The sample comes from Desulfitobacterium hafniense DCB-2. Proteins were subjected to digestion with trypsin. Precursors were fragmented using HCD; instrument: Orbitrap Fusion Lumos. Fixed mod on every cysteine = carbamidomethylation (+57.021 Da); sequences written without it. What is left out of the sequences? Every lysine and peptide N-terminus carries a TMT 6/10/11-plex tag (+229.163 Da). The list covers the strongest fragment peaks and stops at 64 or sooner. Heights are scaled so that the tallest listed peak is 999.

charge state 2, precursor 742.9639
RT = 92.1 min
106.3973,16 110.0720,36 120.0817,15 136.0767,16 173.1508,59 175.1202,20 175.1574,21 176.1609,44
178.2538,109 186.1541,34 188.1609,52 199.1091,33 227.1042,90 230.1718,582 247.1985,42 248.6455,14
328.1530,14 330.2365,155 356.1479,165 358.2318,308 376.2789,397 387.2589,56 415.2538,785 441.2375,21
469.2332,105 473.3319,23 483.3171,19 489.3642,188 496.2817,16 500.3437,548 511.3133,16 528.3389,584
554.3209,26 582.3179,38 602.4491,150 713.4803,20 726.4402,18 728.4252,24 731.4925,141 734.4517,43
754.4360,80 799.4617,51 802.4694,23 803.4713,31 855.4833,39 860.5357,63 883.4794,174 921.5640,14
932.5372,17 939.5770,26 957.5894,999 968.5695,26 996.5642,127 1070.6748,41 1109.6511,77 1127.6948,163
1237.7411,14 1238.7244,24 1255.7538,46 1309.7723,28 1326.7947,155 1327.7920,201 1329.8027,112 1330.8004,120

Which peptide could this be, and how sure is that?
  QGIPEELLK	confident, 99%

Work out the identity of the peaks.
y1 376.28, y2 489.36, y3 602.45, y4 731.49, y5 860.54, y6 957.59, y7 1070.67, y8 1127.69, b1 358.23, b2 415.25, b3 528.34, b5 754.44, b6 883.48, b7 996.56, b8 1109.65, y4-H2O 713.48, y6-H2O 939.58, b3-NH3 511.31, a1 330.24, a2 387.26, a3 500.34, a5 726.44, a6 855.48, a7 968.57, parent-NH3++ 734.45, int. PE-CO 199.11, int. PE 227.10, int. PEE 356.15, int. IPEE 469.23, int. PEELL 582.32, tag ion 230.17

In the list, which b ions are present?
b1, b2, b3, b5, b6, b7 and b8.